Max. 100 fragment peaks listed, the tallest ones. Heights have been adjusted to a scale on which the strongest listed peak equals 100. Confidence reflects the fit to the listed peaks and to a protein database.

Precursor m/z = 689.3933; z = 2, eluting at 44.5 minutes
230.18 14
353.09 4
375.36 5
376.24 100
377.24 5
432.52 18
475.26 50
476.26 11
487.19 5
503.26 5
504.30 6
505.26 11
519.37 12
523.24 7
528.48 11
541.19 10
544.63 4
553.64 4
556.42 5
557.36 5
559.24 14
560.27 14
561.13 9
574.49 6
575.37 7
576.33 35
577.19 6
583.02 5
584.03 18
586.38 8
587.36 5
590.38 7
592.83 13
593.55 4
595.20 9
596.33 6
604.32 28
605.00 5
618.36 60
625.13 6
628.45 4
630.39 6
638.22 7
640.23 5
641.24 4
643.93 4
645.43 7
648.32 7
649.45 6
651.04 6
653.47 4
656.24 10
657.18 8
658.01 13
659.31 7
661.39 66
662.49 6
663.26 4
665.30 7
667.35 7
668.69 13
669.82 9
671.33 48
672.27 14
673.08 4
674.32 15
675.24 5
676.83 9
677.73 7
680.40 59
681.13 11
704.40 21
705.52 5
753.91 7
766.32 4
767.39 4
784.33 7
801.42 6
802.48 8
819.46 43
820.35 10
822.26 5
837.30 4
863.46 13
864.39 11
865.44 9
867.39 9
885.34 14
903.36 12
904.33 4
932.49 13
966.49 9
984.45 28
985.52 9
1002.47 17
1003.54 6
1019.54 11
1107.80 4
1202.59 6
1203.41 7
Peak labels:
y1 +K(tmt): 376.24
y2 +V: 475.26
y3 +T: 576.33
y4 +Q: 704.40
y5 +D: 819.46
y6 +L: 932.49
y7 +S: 1019.54
y9^2+ +TS: 604.32
b6: 559.24
b7 +D: 674.32
b9 +QT: 903.36
b10 +V: 1002.47
y5-H2O: 801.42
b6-H2O: 541.19
b7-H2O: 656.24
b8-H2O: 784.33
b9-H2O: 885.34
b10-H2O: 984.45
b8 or y5-NH3: 802.48
precursor-H2O^2+: 680.40
y1 13C: 377.24
y2 13C: 476.26
y3 13C: 577.19
b7 13C: 675.24
y4 13C: 705.52
y5 13C: 820.35
b9 13C: 904.33
b10-H2O 13C: 985.52
b10 13C: 1003.54
Likeliest peptide: VATSSLDQTVK(tmt), secure
PTMs: a TMT 6/10/11-plex tag on K11
Elemental formula: C56[13C]4H105N14[15N]O21
Calculated monoisotopic mass: 1376.7714 Da
Mass error: +0.5 ppm
Share of listed intensity explained: 45%
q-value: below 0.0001
Protein match: WD repeat-containing protein 18 (WDR18, Q9BV38)
Taxon: Homo sapiens
Neutral mass: 1376.772 Da
Order not shown by the fragments: V1-A2, T3-S4

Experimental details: Sampled organism(s): Homo sapiens. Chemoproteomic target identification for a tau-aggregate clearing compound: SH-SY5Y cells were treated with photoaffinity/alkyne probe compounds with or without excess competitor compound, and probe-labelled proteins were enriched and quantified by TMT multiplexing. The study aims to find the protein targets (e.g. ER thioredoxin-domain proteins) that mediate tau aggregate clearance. Live SH-SY5Y cells treated with probe (5 µM) ± competitor (25 µM) 30 min; lysis, CuAAC click to biotin-azide, MeOH/CHCl3 precipitation, reduction/alkylation, streptavidin enrichment, on-bead trypsin digestion, TMT labelling, fractionation; Orbitrap Fusion Lumos. Sample conditions: strain: SH-SY5Y; material: cell lysate; extract: streptavidin enrichment of probe-labelled proteins. Digestion enzyme: trypsin. Instrument: Orbitrap Fusion Lumos, CID. The fragment scans are low resolution (about ±0.5 m/z).